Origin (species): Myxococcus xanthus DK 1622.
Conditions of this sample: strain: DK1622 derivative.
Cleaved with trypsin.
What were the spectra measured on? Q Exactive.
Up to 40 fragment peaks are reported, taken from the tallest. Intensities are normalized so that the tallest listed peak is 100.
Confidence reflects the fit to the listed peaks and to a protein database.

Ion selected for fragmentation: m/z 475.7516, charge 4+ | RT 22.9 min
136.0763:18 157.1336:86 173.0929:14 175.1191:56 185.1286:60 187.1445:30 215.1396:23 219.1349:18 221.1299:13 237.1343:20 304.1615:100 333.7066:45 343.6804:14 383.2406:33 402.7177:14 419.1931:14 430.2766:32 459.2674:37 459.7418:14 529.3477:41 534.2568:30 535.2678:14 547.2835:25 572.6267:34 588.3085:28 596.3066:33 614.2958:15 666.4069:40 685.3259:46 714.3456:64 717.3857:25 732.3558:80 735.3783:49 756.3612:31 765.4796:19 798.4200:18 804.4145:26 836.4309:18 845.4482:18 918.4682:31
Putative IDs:
* LALDRNDAINSGLKDER	confident, 99%
PTMs: none
Formula: C78H134N26O29
Precursor mass error: -1.9 ppm
Bonds covered: 10 of 16
Source protein: Phosphate-selective porin O and P (MXAN_0562, Q1DEU2)
Neutral mass: 1898.977 Da
Residues the ladder does not order: L3-D7, A8-I9, G12-L13
Fragment assignments:
136.0763 18 ?
157.1336 86 a(2)
173.0929 14 ?
175.1191 56 y(1)
185.1286 60 b(2)
187.1445 30 ?
215.1396 23 ?
219.1349 18 ?
221.1299 13 ?
237.1343 20 ?
304.1615 100 y(2)
333.7066 45 ?
343.6804 14 ?
383.2406 33 ?
402.7177 14 y(7)++
419.1931 14 y(3)
430.2766 32 ?
459.2674 37 ?
459.7418 14 y(8)++
529.3477 41 ?
534.2568 30 ?
535.2678 14 ?
547.2835 25 y(4)
572.6267 34 y(15)+++
588.3085 28 ?
596.3066 33 y(16)+++
614.2958 15 ?
666.4069 40 ?
685.3259 46 ?
714.3456 64 ?
717.3857 25 y(6)
732.3558 80 ?
735.3783 49 y(13)-H2O++
756.3612 31 ?
765.4796 19 ?
798.4200 18 b(7)
804.4145 26 y(7)
836.4309 18 ?
845.4482 18 ?
918.4682 31 y(8)